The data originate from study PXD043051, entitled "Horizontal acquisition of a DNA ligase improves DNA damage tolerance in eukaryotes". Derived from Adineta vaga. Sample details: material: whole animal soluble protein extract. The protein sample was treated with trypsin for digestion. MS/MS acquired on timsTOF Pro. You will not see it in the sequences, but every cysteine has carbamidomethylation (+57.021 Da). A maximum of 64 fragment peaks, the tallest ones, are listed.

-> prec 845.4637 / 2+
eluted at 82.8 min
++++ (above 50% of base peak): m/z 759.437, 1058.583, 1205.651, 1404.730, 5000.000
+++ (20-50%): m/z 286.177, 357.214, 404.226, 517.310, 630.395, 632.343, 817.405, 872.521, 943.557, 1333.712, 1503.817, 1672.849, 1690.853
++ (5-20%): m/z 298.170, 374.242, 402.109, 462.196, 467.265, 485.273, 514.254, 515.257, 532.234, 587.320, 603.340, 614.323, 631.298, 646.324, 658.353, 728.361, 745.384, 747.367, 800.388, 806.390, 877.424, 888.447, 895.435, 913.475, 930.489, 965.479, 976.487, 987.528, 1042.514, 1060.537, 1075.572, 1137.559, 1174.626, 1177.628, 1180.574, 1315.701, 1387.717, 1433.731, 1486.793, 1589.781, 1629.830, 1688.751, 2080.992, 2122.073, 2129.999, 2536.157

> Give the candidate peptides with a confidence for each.
SVVAQFDAIELITQR
ID confidence: 99%

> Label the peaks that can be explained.
  1058.583 y9
  759.437 y6
  1205.651 y10
  404.226 y3
  1333.712 y11
  943.557 y8
  630.395 y5
  872.521 y7
  517.310 y4
  1503.817 y13
  632.343 b6
  357.214 b4
  286.177 b3
  485.273 b5
  1315.701 y11-18
  800.388 b8-18
  614.323 b6-18
  1387.717 y12-17
  747.367 b7
  1486.793 y13-17
  462.196 int(AQFD)
  1042.514 b10-18
  913.475 b9-18
  467.265 b5-18
  658.353 y11-18^2+
  1060.537 b10

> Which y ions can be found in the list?
y3, y4, y5, y6, y7, y8, y9, y10, y11 and y13.

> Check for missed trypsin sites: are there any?
Zero.

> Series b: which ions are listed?
b3, b4, b5, b6, b7 and b10.